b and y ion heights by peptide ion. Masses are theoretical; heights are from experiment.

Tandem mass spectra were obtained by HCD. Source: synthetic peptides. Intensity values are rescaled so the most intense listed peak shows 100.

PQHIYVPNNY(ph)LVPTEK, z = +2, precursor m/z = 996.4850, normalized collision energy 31
147.113 ... 2 = y1
226.119 ... 9 = b2
276.155 ... 8 = y2
363.178 ... 37 = b3
377.203 ... 6 = y3
474.256 ... 100 = y4
476.262 ... 24 = b4
573.324 ... 9 = y5
639.325 ... 33 = b5
653.784 ... 13 = b10^2+
686.408 ... 5 = y6
738.393 ... 58 = b6
883.929 ... 12 = y14^2+
1043.481 ... 8 = y8
1254.577 ... 62 = y10
1306.562 ... 2 = b10
1353.645 ... 13 = y11
1419.646 ... 5 = b11
1516.708 ... 15 = y12
1518.714 ... 15 = b12
1629.792 ... 4 = y13

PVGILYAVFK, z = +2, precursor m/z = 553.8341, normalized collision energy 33
147.113 ... 10 = y1
197.128 ... 34 = b2
254.150 ... 29 = b3
294.181 ... 32 = y2
367.234 ... 11 = b4
393.250 ... 18 = y3
464.287 ... 17 = y4
480.318 ... 7 = b5
627.350 ... 23 = y5
643.381 ... 5 = b6
714.419 ... 9 = b7
740.434 ... 29 = y6
853.518 ... 6 = y7
910.540 ... 100 = y8
1009.608 ... 35 = y9

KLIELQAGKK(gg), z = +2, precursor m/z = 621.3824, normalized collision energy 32
242.186 ... 24 = b2
261.156 ... 62 = y1
355.270 ... 21 = b3
389.251 ... 31 = y2
446.272 ... 60 = y3
484.313 ... 12 = b4
517.309 ... 81 = y4
597.397 ... 21 = b5
645.368 ... 29 = y5
725.456 ... 12 = b6
758.452 ... 71 = y6
796.493 ... 19 = b7
887.495 ... 81 = y7
981.609 ... 22 = b9
1000.579 ... 100 = y8
1113.663 ... 50 = y9

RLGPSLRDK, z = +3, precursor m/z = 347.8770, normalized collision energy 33
147.113 ... 4 = y1
262.140 ... 3 = y2
270.192 ... 13 = b2
327.214 ... 100 = b3
358.208 ... 3 = y6^2+
386.719 ... 2 = y7^2+
390.746 ... 4 = b7^2+
418.241 ... 9 = y3
448.259 ... 9 = b8^2+
511.299 ... 9 = b5
531.325 ... 14 = y4
618.357 ... 38 = y5
624.383 ... 2 = b6
715.410 ... 2 = y6
772.431 ... 2 = y7

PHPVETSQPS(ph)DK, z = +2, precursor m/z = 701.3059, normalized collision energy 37
147.113 ... 1 = y1
235.119 ... 100 = b2
262.140 ... 1 = y2
526.191 ... 2 = y4
876.421 ... 3 = b8
973.474 ... 2 = b9
1167.493 ... 7 = y10

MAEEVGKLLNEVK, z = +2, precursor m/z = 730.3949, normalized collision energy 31
147.113 ... 28 = y1
203.085 ... 30 = b2
246.181 ... 35 = y2
332.127 ... 32 = b3
375.224 ... 6 = y3
461.170 ... 50 = b4
489.267 ... 18 = y4
500.314 ... 6 = y9^2+
543.287 ... 4 = b10^2+
560.238 ... 15 = b5
564.835 ... 17 = y10^2+
602.351 ... 18 = y5
607.808 ... 14 = b11^2+
617.260 ... 4 = b6
629.356 ... 44 = y11^2+
657.342 ... 3 = b12^2+
664.875 ... 45 = y12^2+
715.435 ... 29 = y6
745.355 ... 5 = b7
843.530 ... 15 = y7
858.439 ... 11 = b8
900.551 ... 100 = y8
971.523 ... 13 = b9
999.620 ... 42 = y9
1085.566 ... 5 = b10
1128.662 ... 21 = y10
1214.609 ... 20 = b11
1257.705 ... 15 = y11
1313.677 ... 9 = b12
1328.742 ... 5 = y12

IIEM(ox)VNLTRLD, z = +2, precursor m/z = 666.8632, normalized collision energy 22
134.045 ... 6 = y1
227.175 ... 100 = b2
247.129 ... 45 = y2
356.218 ... 31 = b3
403.230 ... 52 = y3
503.253 ... 27 = b4
504.278 ... 73 = y4
543.802 ... 27 = b9^2+
553.779 ... 25 = y9^2+
600.344 ... 10 = b10^2+
602.322 ... 30 = b5
610.321 ... 4 = y10^2+
617.362 ... 24 = y5
716.365 ... 12 = b6
731.405 ... 70 = y6
829.449 ... 9 = b7
830.473 ... 48 = y7
930.496 ... 3 = b8
977.508 ... 18 = y8
1086.598 ... 7 = b9
1106.551 ... 28 = y9